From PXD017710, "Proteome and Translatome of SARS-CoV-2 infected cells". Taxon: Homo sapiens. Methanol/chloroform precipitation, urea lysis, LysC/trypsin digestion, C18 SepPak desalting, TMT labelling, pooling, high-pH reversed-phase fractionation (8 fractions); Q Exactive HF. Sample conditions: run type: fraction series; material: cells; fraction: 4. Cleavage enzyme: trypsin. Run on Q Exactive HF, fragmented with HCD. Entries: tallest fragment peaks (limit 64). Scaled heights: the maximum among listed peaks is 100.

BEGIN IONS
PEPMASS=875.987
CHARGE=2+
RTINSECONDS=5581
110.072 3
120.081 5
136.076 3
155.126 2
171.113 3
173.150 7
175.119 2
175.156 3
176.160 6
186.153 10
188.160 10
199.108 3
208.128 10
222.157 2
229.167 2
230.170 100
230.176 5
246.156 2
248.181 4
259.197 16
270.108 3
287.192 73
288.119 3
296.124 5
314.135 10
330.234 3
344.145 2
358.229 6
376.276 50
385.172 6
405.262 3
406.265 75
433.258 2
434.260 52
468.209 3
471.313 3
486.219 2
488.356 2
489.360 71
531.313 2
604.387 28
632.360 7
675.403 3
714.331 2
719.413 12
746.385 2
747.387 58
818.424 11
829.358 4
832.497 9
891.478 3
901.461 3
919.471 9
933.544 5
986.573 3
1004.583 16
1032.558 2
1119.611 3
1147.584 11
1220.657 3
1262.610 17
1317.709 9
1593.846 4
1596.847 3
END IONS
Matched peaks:
376.276  y1 +K[+229.1629]
489.360  y2 +I
604.387  y3 +D
719.413  y4 +D
832.497  y5 +L
933.544  y6 +T
1004.583  y7 +A
1119.611  y8 +D
1220.657  y9 +T
1317.709  y10 +P
287.192  b1 +[+229.1629]-G
434.260  b2 +F
531.313  b3 +P
632.360  b4 +T
747.387  b5 +D
818.424  b6 +A
919.471  b7 +T
1032.558  b8 +L
1147.584  b9 +D
1262.610  b10 +D
986.573  y7-H2O
901.461  b7-H2O
259.197  a1
406.265  a2
891.478  a7
171.113  int PT-CO
199.108  int PT
270.108  int TDA-H2O
288.119  int TDA
296.124  int PTD-H2O
314.135  int PTD
344.145  int LDD
385.172  int PTDA
486.219  int PTDAT
120.081  imm. F
230.170  tag ion
Peptide candidates: {"[+229.1629]-GFPTDATLDDIK[+229.1629]": "firm"}
Modifications: a TMT 6/10/11-plex tag on the N-terminus and a TMT 6/10/11-plex tag on K12
Intensity explained: 86%
Neutral mass: 1749.959 Da